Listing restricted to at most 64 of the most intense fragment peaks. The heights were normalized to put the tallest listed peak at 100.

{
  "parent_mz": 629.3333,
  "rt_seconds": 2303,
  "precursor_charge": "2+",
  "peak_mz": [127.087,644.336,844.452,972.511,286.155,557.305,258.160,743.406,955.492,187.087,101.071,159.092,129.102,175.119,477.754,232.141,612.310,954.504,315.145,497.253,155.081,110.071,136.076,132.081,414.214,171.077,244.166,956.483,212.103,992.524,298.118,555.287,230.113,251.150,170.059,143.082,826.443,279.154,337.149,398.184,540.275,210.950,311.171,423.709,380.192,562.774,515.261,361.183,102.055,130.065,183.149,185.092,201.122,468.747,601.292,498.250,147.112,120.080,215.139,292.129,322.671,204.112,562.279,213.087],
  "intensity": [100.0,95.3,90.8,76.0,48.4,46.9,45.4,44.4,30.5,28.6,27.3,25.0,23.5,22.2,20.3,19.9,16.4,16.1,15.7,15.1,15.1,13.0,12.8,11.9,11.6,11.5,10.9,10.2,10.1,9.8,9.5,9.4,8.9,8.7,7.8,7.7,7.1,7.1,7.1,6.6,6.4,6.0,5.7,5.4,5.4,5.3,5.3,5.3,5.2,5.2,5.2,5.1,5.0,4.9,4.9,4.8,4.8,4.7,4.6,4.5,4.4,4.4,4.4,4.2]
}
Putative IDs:
* VWQTVSPVEGR: 0.99
Modifications: none | Chemical formula: C56H88N16O17 | Monoisotopic mass: 1256.6513 Da | Precursor error: +0.6 ppm | Bond coverage: 8 of 10 | Species: Homo sapiens | Order taken from the database: V1-W2, P7-V8
Peak labels: y6 (644.336), y8 (844.452), y9 (972.511), b2 (286.155), y5 (557.305), a2 (258.160), y7 (743.406), y9-17 (955.492), Q immonium (101.071), W immonium (159.092), y1 (175.119), y9-18^2+ (477.754), y2 (232.141), y9-18 (954.504), internal WQ (315.145), b4-18 (497.253), b3 (414.214), internal QT-18 (212.103), internal QT (230.113), y8-18 (826.443), y5^2+ (279.154), y5-17 (540.275), b4 (515.261), y3 (361.183), E immonium (102.055), internal SP (185.092), internal TV (201.122), y6^2+ (322.671)

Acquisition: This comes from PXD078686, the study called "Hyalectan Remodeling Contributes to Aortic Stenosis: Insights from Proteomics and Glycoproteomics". Sample source (organism): Homo sapiens. Experimental condition: material: aortic valve leaflet; extract: 4 M guanidine hydrochloride extract (core matrisome), deglycosylated. The peptides come from proteins digested with trypsin. How were the spectra acquired? On Q Exactive HF, using HCD.